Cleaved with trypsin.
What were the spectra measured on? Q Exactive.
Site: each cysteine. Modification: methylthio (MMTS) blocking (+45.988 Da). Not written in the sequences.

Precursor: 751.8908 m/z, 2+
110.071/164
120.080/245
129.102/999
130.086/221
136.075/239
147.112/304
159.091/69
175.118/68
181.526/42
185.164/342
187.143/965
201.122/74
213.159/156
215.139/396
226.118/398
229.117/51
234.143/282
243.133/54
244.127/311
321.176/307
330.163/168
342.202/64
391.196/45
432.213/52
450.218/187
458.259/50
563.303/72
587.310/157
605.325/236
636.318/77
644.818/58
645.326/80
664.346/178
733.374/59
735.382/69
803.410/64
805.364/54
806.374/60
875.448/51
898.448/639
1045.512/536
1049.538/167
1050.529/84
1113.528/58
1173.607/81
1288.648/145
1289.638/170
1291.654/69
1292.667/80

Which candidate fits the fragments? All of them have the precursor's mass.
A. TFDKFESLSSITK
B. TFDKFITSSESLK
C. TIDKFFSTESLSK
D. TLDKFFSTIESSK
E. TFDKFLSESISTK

TLDKFFSTIESSK, choice D.

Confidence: high
Assigned peaks: y1 at 147.112, y2 at 234.143, y3 at 321.176, y4 at 450.218, y5 at 563.303, y6 at 664.346, y8 at 898.448, y9 at 1045.512, y10 at 1173.607, y10^2 at 587.310, y11 at 1288.648, y11^2 at 644.818, b2 at 215.139, b3 at 330.163, b4 at 458.259, b5 at 605.325, y1-H2O at 129.102, y1-NH3 at 130.086, y4-H2O at 432.213, y7-H2O at 733.374, y11-NH3^2 at 636.318, a2 at 187.143, LD-CO internal at 201.122, LD internal at 229.117, IE internal at 243.133, DK internal at 244.127, DKF internal at 391.196, immonium F at 120.080, y11^2 M+1 at 645.326